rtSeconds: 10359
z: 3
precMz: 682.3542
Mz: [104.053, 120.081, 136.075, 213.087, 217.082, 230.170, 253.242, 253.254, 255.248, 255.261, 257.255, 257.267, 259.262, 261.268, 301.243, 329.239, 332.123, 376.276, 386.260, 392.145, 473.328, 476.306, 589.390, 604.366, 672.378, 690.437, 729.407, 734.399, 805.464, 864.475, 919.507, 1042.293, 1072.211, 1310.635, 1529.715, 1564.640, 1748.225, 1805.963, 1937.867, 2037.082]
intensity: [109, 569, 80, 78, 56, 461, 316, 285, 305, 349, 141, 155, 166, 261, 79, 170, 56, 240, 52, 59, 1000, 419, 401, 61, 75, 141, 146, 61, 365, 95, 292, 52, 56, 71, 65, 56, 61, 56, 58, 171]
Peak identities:
  376.276 y1 +K(tmt)
  473.328 y2 +P
  604.366 y3 +M
  329.239 b1 +(tmt)-V
  476.306 b2 +F
  589.390 b3 +I
  690.437 b4 +T
  805.464 b5 +D
  919.507 b6 +N
  1310.635 b9 +FED
  301.243 a1
  217.082 internal TD
  392.145 internal FED
  104.053 imm M
  120.081 imm F
  230.170 tag ion
Best match: (tmt)-VFITDNFEDMMPK(tmt)
Reliability: very high
Modifications: a TMT 6/10/11-plex tag on the N-terminus and a TMT 6/10/11-plex tag on K13; Formula: C87[13C]8H147N17[15N]2O26S2; Theoretical neutral mass: 2044.0415 Da; Precursor mass error: -0.4 ppm; Observed mass: 2044.041 Da; Order not fixed by the main ion series: F7-D9

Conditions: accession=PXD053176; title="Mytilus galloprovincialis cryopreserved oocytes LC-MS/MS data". The sample is from Mytilus galloprovincialis. Recorded for this sample: material: oocytes; multiplexed conditions: seawater control, DMSO 1.5 M, ethylene glycol 1.5 M, each cryoprotectant with flash freezing or monitored slow freezing; fraction: 5. Protease used: trypsin. Mass spectrometer: LTQ Orbitrap Elite.